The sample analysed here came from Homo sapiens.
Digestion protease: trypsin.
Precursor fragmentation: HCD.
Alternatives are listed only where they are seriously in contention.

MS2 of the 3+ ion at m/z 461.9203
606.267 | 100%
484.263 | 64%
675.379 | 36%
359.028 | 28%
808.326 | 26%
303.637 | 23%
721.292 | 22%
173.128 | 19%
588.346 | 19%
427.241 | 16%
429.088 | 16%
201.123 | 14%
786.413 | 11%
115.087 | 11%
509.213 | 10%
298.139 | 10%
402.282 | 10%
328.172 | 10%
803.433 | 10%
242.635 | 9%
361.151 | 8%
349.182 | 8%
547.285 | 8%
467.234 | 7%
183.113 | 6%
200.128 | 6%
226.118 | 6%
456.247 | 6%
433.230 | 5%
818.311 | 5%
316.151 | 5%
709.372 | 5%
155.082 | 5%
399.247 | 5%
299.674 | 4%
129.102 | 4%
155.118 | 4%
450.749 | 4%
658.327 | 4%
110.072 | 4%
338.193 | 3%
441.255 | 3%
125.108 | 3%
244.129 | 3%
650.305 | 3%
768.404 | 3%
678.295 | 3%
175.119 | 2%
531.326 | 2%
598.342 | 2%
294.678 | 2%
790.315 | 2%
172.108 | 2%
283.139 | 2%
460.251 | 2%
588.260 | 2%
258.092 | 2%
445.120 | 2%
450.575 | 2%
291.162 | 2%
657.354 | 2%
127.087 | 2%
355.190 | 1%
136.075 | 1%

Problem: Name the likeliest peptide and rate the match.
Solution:
* [+43.0058]-RQVGPQSGEVRK	99%

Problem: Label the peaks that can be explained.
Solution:
- 129.102: y1-18
- 242.635: b4^2
- 283.139: GPQ internal
- 291.162: b5^2
- 294.678: y5^2
- 328.172: b2
- 338.193: y6^2
- 355.190: b6^2
- 399.247: a3
- 402.282: y3
- 427.241: b3
- 450.749: y8^2
- 456.247: prec-17^3
- 467.234: b4-17
- 484.263: b4
- 531.326: y4
- 588.346: y5
- 675.379: y6
- 709.372: b6
- 786.413: y7-17
- 803.433: y7

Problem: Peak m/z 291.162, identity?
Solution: What appears at m/z 291.162 is b5^2, namely the first 5 residues (RQVGP), charge 2+.

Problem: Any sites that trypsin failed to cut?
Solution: 2 missed, following R1 and R11.